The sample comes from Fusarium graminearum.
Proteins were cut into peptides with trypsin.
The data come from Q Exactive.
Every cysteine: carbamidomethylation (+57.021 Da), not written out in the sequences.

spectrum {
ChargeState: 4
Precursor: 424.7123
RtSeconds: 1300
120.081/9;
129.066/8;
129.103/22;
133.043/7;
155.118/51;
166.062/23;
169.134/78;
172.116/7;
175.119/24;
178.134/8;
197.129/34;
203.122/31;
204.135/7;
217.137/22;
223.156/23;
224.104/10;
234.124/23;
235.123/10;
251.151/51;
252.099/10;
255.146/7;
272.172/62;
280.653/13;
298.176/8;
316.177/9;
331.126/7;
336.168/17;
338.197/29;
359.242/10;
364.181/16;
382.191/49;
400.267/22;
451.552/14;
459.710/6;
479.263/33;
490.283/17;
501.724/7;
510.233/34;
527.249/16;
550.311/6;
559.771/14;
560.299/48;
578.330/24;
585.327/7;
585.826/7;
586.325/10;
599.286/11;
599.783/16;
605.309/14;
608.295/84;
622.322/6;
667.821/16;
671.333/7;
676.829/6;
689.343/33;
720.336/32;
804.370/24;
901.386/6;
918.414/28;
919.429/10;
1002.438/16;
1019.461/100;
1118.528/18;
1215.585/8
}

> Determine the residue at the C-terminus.
R, arginine.

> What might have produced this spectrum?
1) VMLHPVTNDECKPR (0.99)

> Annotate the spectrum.
133.04 = imm(C(cam)), 169.13 = int. PV-28, 175.12 = y1, 197.13 = int. PV, 203.12 = a2, 223.16 = int. LH-28, 251.15 = int. LH, 255.15 = y2-17, 272.17 = y2, 280.65 = y4(2+), 298.18 = int. PVT, 331.13 = int. TND, 336.17 = y5-18(2+), 382.19 = int. MLH, 400.27 = y3, 451.55 = y11(3+), 459.71 = y7(2+), 501.72 = y8-17(2+), 510.23 = y8(2+), 527.25 = int. PVTND, 559.77 = y9(2+), 560.30 = y4, 599.29 = y10-18(2+), 599.78 = y10-17(2+), 608.30 = y10(2+), 667.82 = y11-18(2+), 671.33 = y5-18, 676.83 = y11(2+), 689.34 = y5, 804.37 = y6, 901.39 = y7-17, 918.41 = y7, 1002.44 = y8-17, 1019.46 = y8, 1118.53 = y9, 1215.59 = y10

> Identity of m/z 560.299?
The annotation at m/z 560.299 is y4, which stands for the last 4 residues (CKPR), charge 1+.

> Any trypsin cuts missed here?
The peptide contains none.

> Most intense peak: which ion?
The signal at m/z 1019.461 is annotated y8: the last 8 residues (TNDECKPR), charge 1+.

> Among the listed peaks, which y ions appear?
y1, y2, y3, y4, y5, y6, y7, y8, y9, y10 and y11.